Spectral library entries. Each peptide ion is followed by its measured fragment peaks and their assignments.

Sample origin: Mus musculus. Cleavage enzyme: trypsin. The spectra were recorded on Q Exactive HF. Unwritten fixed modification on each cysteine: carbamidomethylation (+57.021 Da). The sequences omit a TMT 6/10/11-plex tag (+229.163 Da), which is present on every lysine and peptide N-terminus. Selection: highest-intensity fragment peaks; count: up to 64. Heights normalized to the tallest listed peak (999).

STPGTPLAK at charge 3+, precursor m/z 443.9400
447.313: 999 "y2",
418.250: 602 "b2",
560.398: 435 "y3",
230.170: 426 "tag ion",
376.276: 403 "y1",
572.325: 392 "b4",
183.149: 352 "internal-PL-CO",
317.203: 218 "b1",
645.378: 204 "a5",
362.714: 183,
390.255: 171 "a2",
673.373: 141 "b5",
655.362: 140 "b5-H2O",
657.451: 130 "y4",
629.343: 126,
374.224: 110,
400.240: 105 "b2-H2O",
211.144: 81 "internal-PL",
544.330: 80 "a4",
601.350: 68,
153.103: 51,
289.208: 49 "a1",
446.310: 47,
155.082: 42 "internal-PG",
314.187: 41,
210.125: 40,
173.150: 37,
176.160: 31,
188.160: 30,
228.134: 29,
627.367: 26,
376.711: 25,
244.158: 25,
559.395: 24,
471.278: 24,
487.309: 23 "a3",
240.135: 21,
226.147: 21,
417.246: 21,
116.071: 21,
375.273: 20,
169.134: 20,
497.291: 18 "b3-H2O",
372.247: 17,
223.109: 12,
216.171: 11,
331.255: 11,
299.192: 11,
186.153: 11,
463.309: 10,
554.317: 10 "b4-H2O",
248.181: 10,
390.229: 10
Reliability: good, 90%

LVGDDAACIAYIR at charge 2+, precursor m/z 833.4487
230.171: 999 "tag ion",
175.119: 374 "y1",
937.495: 345 "y8",
343.255: 324 "b1",
315.260: 270 "a1",
729.400: 200 "b5",
871.474: 175 "b7",
1052.521: 163 "y9",
800.436: 160 "b6",
1031.505: 160 "b8",
136.076: 156 "Imm-Y",
133.043: 122 "Imm-C(cam)",
940.495: 110,
376.277: 110,
442.324: 102 "b2",
1508.756: 102,
110.072: 101,
614.372: 98 "b4",
1323.640: 96 "y12",
1224.568: 92 "y11",
188.160: 92,
158.093: 74 "y1-NH3",
345.159: 69 "internal-ACI",
124.087: 69,
459.241: 64,
271.177: 64 "y2-NH3",
1003.515: 57 "a8",
176.160: 57,
120.081: 56,
1507.759: 56,
249.160: 56,
186.153: 51,
504.242: 49,
470.755: 49,
116.071: 49,
451.267: 45 "y3",
288.204: 45 "y2",
866.452: 45 "y7",
522.303: 44 "y4",
173.150: 43,
1144.590: 43 "b9",
229.167: 41,
112.087: 39 "Imm-R-NH3",
700.384: 39,
430.158: 38,
235.108: 37 "internal-AY",
1436.722: 36,
434.240: 36 "y3-NH3",
1215.623: 36 "b10",
414.328: 35 "a2",
416.196: 34 "internal-AACI",
400.722: 33,
1490.731: 32,
303.113: 32 "internal-AAC",
156.114: 32,
635.387: 32 "y5",
732.414: 31,
304.162: 31,
843.477: 30 "a7",
246.128: 29,
102.056: 29,
442.250: 29,
258.109: 28 "internal-DAA",
387.152: 28 "internal-VGDD"
Reliability: firm, 99%

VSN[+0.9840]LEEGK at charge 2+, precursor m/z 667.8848
230.171: 999 "tag ion",
531.299: 343 "b3",
804.469: 184 "y5",
376.276: 180 "y1",
175.119: 149,
301.244: 135 "a1",
329.239: 125 "b1",
433.298: 122 "y2",
543.278: 105,
331.218: 99,
185.129: 97,
188.160: 80,
389.251: 77,
110.072: 77,
562.341: 75 "y3",
505.319: 75,
434.279: 72,
256.166: 69,
273.213: 67,
416.274: 65 "b2",
176.160: 63,
792.383: 62,
186.153: 56,
173.150: 56,
1177.634: 55,
158.093: 50,
1006.530: 49 "y7",
1179.654: 48,
359.213: 47,
345.198: 44,
157.134: 42,
691.385: 40 "y4",
977.443: 40,
415.252: 40,
459.313: 40,
136.076: 39,
500.340: 38,
604.391: 37,
1178.656: 37,
719.415: 34,
773.426: 33 "b5",
939.504: 32,
301.209: 32,
919.497: 29 "y6",
1181.641: 29,
112.087: 29,
359.029: 26,
102.056: 25 "Imm-E",
513.287: 24 "b3-H2O",
247.197: 24,
528.335: 24,
115.087: 24,
501.288: 23,
644.384: 23 "b4",
345.225: 23,
248.181: 23,
229.167: 22,
211.144: 22,
343.255: 22,
175.157: 21,
187.145: 21,
775.366: 21,
143.082: 21,
120.081: 21
Reliability: firm, 99%

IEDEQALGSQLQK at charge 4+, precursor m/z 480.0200
587.325: 999 "b3",
376.276: 840 "y1",
504.335: 710 "y2",
230.171: 674 "tag ion",
101.072: 447 "Imm-Q",
716.368: 404 "b4",
343.255: 355 "b1",
472.298: 318 "b2",
487.308: 316 "y2-NH3",
617.419: 297 "y3",
102.056: 293 "Imm-E",
844.427: 267 "b5",
915.466: 227 "b6",
733.394: 153,
157.134: 147 "internal-AL-CO",
315.260: 137 "a1",
688.371: 104 "a4",
197.129: 95,
728.453: 88 "y4-NH3",
572.399: 85,
444.303: 84 "a2",
243.666: 83,
255.110: 79 "internal-GSQ-H2O",
245.077: 78 "internal-ED",
400.277: 78,
145.061: 76 "internal-GS",
216.099: 76 "internal-SQ",
242.151: 74 "internal-QL",
244.158: 71 "y2-NH3(2+)",
515.340: 65,
486.324: 65 "y2-H2O",
513.360: 64,
273.120: 59 "internal-GSQ",
816.433: 56 "a5",
185.129: 55 "internal-AL",
887.470: 53 "a6",
198.088: 52 "internal-SQ-H2O",
458.236: 50,
582.380: 43,
569.314: 32 "b3-H2O",
386.203: 31 "internal-LGSQ",
240.099: 30,
144.077: 30,
715.377: 29,
889.533: 29 "y6",
503.331: 29,
188.160: 28,
586.324: 27,
898.446: 27,
358.688: 26,
248.182: 25,
120.081: 25,
600.393: 24 "y3-NH3",
117.066: 24 "internal-GS-CO",
870.440: 23,
745.480: 22 "y4",
240.135: 22,
181.062: 22,
257.162: 22,
296.162: 21,
897.451: 21 "b6-H2O",
669.451: 20,
284.162: 20,
173.150: 20
Reliability: good, 90%